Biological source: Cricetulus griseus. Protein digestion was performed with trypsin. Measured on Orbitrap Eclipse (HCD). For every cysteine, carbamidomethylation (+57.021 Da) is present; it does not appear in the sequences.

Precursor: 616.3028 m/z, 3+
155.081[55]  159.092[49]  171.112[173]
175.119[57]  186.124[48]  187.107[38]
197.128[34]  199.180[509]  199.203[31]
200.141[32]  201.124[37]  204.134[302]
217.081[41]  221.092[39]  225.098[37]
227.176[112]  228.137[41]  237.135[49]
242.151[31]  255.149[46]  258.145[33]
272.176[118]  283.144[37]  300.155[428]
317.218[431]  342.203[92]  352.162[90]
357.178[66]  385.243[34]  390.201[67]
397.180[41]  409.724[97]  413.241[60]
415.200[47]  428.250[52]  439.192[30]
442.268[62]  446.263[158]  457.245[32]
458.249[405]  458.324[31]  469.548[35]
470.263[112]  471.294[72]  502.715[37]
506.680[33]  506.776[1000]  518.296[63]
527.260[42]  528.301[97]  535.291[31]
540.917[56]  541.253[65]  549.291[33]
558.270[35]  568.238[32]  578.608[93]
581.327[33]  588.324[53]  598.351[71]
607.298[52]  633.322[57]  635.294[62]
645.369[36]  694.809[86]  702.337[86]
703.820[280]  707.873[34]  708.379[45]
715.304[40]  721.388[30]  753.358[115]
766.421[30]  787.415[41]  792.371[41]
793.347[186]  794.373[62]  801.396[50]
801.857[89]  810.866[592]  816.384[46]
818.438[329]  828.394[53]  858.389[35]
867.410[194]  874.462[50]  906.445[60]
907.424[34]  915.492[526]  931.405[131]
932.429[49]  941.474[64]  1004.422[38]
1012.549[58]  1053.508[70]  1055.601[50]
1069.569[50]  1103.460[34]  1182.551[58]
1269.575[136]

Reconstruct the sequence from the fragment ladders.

Taking the precursor at m/z 616.3028 with its charge of 3+, we get a neutral mass of 1845.887 Da.

The y series goes from the C-terminus, and its starting value is water plus a proton (19.018):
y? 390.201: +371.183 = an unread stretch
y? 518.296: +128.095 = K
y? 633.322: +115.026 = D
y? 793.347: +160.025 = C(+57.02)
y? 906.445: +113.098 = L/I
y? 1053.508: +147.063 = F
y? 1182.551: +129.043 = E
y? 1269.575: +87.024 = S
The whole peptide (MH+) lies 577.32 above the last y ion, matching an unread stretch

b series, N-terminal end first, starting from the mass of a proton (1.007):
b2 227.176: +226.169 = tentatively L/I + L/I
b3 342.203: +115.027 = D
b? 941.474: +599.271 = an unread stretch

Between the cleavages of b 342.203 and y 1269.575, by the precursor mass: 236.12 = a gap that may be H + V (this step gives no order)

Partial sequence: [gap 226.169]D[gap 236.12]SEFLCDK[gap 371.183]. Mass does not tell L from I, so L stands for either.

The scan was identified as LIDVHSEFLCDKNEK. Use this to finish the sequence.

LI accounts for the 226.169 gap (calc. 226.168).
VH accounts for the 236.12 gap (calc. 236.127).
NEK accounts for the 371.183 gap (calc. 371.180).
Whole peptide: calculated 1845.893 Da, measured 1845.887.

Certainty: 0.99
Assigned peaks: 199.180 a2 | 227.176 b2 | 258.145 y2-H2O | 342.203 b3 | 352.162 internal-DVH | 390.201 y3 | 397.180 y6^2 | 439.192 internal-DVHS | 518.296 y4 | 527.260 y8^2 | 540.917 y13^3 | 541.253 y13^3 isotope | 578.608 y14^3 | 633.322 y5 | 635.294 y10^2 | 694.809 y11-H2O^2 | 703.820 y11^2 | 753.358 y12^2 | 793.347 y6 | 801.857 y13-H2O^2 | 810.866 y13^2 | 867.410 y14^2 | 906.445 y7 | 941.474 b8 | 1053.508 y8 | 1182.551 y9 | 1269.575 y10